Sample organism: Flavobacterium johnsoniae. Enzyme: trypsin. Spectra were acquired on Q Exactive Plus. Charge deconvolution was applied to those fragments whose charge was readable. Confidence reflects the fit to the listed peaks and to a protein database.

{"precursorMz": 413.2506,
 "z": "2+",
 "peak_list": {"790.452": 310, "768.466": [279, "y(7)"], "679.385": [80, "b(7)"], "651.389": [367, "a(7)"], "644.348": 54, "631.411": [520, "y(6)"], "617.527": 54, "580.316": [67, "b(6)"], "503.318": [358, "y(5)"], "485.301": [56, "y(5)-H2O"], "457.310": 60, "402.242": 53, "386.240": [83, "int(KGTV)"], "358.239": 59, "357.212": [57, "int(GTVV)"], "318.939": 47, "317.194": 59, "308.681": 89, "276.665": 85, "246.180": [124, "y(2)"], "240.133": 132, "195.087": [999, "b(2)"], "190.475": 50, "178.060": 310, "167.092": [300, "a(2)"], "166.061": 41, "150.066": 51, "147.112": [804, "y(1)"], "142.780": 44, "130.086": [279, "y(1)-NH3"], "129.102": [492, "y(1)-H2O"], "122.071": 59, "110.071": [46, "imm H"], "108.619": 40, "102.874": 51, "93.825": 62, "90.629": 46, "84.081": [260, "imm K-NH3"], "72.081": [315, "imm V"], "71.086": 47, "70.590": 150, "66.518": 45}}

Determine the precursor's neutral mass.
Take the m/z, subtract 1.00728, multiply what remains by 2, and you get 824.487 Da.

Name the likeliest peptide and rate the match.
GHKGTVVK (confident, 99%)

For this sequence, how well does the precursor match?
Error in ppm: -0.2 (calculated m/z 413.2507).

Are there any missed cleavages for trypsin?
The peptide has 1, after K3.

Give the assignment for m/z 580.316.
Identity of m/z 580.316: b(6) - the first 6 residues (GHKGTV), charge 1+.